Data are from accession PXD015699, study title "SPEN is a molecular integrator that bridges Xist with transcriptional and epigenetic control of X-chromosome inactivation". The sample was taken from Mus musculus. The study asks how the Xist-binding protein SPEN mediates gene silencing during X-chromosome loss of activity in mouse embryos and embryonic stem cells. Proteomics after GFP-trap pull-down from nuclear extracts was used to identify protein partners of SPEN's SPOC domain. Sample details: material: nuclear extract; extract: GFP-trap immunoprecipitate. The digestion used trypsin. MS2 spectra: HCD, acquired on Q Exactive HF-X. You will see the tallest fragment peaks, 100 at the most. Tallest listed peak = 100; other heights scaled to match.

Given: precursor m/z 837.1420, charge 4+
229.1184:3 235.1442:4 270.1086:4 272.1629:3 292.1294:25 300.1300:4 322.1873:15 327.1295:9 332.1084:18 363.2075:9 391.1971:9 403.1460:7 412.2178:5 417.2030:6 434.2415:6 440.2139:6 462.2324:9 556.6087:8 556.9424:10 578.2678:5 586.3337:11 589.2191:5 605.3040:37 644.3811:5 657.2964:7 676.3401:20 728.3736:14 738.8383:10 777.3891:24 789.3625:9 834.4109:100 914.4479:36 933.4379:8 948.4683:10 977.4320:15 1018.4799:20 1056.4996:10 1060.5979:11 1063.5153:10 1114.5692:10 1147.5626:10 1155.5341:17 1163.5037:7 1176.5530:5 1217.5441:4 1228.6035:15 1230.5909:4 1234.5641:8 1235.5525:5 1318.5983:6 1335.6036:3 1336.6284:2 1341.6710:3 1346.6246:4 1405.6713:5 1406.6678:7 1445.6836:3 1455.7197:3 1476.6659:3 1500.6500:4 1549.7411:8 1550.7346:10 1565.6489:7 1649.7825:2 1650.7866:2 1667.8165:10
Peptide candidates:
  AGYVASENGQWATDDIPDNLNSIHTAPGEFR 0.99
Modified residues: none
Elemental formula: C145H213N41O51
Explained intensity: 67%
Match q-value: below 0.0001
From protein: Double-stranded RNA-specific adenosine deaminase (Adar, Q99MU3)
Neutral mass: 3344.539 Da
Order taken from the database: A1-Y3, S6-Q10, P17-D18, N19-L20, S22-I23, P27-E29, F30-R31
Peak labels: int DI 229.1184, b3 292.1294, int NGQ 300.1300, y2 322.1873, int PDN 327.1295, int TDD 332.1084, b4 391.1971, int ATDD 403.1460, a5 434.2415, int IPDN 440.2139, b5 462.2324, y15³⁺ 556.6087, y15³⁺ M+1 556.9424, y5 605.3040, y6 676.3401, y13²⁺ 728.3736, y7 777.3891, y15²⁺ 834.4109, y8 914.4479, y17²⁺ 948.4683, b10 977.4320, y19²⁺ 1056.4996, y10 1114.5692, b11 1163.5037, y21-NH3²⁺ 1176.5530, y11 1228.6035, b12 1234.5641, b13 1335.6036, y13 1455.7197, b15 1565.6489, y15-H2O 1649.7825, y15-NH3 1650.7866, y15 1667.8165